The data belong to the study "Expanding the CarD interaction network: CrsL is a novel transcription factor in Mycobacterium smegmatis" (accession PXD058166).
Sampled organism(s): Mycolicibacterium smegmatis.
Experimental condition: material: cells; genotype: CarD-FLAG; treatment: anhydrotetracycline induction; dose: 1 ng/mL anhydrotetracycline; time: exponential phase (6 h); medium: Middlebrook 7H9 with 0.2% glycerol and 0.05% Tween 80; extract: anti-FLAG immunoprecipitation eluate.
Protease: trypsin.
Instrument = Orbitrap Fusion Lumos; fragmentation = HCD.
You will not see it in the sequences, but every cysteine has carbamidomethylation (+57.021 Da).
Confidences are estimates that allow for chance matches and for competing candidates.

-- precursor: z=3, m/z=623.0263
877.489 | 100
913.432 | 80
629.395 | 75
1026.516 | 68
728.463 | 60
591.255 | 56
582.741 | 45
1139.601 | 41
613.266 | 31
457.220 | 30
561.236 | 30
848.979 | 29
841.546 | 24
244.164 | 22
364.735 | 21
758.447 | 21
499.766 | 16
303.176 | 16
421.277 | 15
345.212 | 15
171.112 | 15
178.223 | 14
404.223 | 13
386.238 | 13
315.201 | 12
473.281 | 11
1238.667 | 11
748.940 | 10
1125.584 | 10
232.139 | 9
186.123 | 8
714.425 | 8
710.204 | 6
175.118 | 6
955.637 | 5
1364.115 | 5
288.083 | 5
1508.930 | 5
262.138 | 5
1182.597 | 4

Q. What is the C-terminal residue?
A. Residue: lysine (K).

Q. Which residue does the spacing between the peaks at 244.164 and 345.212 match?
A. With a residue mass of 101.048, threonine (T) matches the gap of 101.048.

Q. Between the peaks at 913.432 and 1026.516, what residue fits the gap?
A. For a gap of 113.084, the match is leucine or isoleucine (L/I), with residue mass 113.084.

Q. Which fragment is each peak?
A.
171.112 b2
186.123 int(GK)
244.164 y2
288.083 int(DGD)
315.201 y6++
345.212 y3
364.735 y7++
386.238 int(GKVT)
421.277 y8++
457.220 b9++
629.395 y6
728.463 y7
748.940 y14++
841.546 y8
848.979 y16++
877.489 y17++
913.432 b9
1026.516 b10
1139.601 b11
1238.667 b12

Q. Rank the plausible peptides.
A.
1. IGAEVRDGDILVGKVTPK | very high, 99%